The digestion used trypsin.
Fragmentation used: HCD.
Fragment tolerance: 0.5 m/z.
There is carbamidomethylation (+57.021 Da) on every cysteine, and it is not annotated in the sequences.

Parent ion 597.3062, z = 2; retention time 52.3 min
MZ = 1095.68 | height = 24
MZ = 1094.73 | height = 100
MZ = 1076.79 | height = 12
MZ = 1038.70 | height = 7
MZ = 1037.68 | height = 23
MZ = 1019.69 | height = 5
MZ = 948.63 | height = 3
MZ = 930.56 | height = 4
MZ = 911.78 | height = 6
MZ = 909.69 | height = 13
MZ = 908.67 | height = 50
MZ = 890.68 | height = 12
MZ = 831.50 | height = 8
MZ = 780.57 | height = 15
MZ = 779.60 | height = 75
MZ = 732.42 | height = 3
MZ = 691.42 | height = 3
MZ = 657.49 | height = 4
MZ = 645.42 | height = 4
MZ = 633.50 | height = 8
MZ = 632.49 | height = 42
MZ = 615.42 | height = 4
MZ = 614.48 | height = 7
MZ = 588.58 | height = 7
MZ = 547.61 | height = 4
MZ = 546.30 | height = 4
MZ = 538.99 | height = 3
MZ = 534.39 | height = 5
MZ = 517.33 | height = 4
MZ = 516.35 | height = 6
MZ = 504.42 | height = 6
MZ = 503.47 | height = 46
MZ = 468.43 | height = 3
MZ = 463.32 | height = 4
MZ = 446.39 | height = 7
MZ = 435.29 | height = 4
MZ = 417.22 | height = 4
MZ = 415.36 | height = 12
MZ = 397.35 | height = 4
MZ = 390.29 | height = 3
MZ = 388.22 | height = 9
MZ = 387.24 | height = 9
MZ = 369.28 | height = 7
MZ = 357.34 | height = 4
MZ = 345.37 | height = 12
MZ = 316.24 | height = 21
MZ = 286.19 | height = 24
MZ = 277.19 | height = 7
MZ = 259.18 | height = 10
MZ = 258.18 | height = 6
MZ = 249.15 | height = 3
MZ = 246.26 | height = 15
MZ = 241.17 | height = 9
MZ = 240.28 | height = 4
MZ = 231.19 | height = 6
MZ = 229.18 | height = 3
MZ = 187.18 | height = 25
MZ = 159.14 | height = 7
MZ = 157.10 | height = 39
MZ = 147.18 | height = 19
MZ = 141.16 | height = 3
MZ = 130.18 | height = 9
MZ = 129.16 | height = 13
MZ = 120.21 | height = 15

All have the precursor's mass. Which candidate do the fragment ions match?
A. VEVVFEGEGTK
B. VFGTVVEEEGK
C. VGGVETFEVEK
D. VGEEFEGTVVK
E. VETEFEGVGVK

Candidate D.

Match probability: 0.99
Interpreted peaks: y1 (147.18), y2 (246.26), y3 (345.37), y4 (446.39), y5 (503.47), y6 (632.49), y7 (779.60), y8 (908.67), y9 (1037.68), y10 (1094.73), b2 (157.10), b3 (286.19), b4 (415.36), b6 (691.42), b9 (948.63), y6-H2O (614.48), y8-H2O (890.68), y10-H2O (1076.79), b4-H2O (397.35), b8-H2O (831.50), b9-H2O (930.56), a3 (258.18), a4 (387.24), a5 (534.39), a2 or y1-H2O (129.16), parent-H2O++ (588.58), Imm-F (120.21), y5 M+1 (504.42), y6 M+1 (633.50), y7 M+1 (780.57), y8 M+1 (909.69), y9 M+1 (1038.70), y10 M+1 (1095.68)